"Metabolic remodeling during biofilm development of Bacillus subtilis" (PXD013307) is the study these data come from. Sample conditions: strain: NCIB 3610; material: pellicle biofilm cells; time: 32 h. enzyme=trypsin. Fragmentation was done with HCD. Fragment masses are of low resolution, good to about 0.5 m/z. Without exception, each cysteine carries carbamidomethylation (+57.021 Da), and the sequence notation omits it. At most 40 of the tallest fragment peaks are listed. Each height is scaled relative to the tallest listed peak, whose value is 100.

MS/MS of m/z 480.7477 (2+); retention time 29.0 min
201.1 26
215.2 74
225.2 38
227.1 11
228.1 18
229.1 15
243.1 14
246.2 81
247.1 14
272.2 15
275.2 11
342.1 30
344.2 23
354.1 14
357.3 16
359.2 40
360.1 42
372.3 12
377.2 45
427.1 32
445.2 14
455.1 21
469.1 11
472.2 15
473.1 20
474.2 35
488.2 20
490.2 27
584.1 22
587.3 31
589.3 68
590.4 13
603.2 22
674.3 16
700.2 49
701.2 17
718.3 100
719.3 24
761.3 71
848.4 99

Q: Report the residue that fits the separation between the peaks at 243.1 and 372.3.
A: A difference of 129.2 is observed; it matches glutamate (E), residue mass 129.0.

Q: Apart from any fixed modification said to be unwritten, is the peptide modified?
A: No reportable modification.

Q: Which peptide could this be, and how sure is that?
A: ELEDDIVK
Confidence: 0.99
Also possible: n/a

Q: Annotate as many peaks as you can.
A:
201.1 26 n/a
215.2 74 a2
225.2 38 n/a
227.1 11 n/a
228.1 18 y2-H2O
229.1 15 n/a
243.1 14 b2
246.2 81 y2
247.1 14 n/a
272.2 15 n/a
275.2 11 n/a
342.1 30 y3-NH3
344.2 23 a3
354.1 14 b3-H2O
357.3 16 n/a
359.2 40 y3
360.1 42 y6^2
372.3 12 b3
377.2 45 n/a
427.1 32 n/a
445.2 14 n/a
455.1 21 n/a
469.1 11 b4-H2O
472.2 15 n/a
473.1 20 n/a
474.2 35 y4
488.2 20 n/a
490.2 27 n/a
584.1 22 b5-H2O
587.3 31 n/a
589.3 68 y5
590.4 13 y5 13C
603.2 22 n/a
674.3 16 n/a
700.2 49 n/a
701.2 17 n/a
718.3 100 y6
719.3 24 y6 13C
761.3 71 n/a
848.4 99 n/a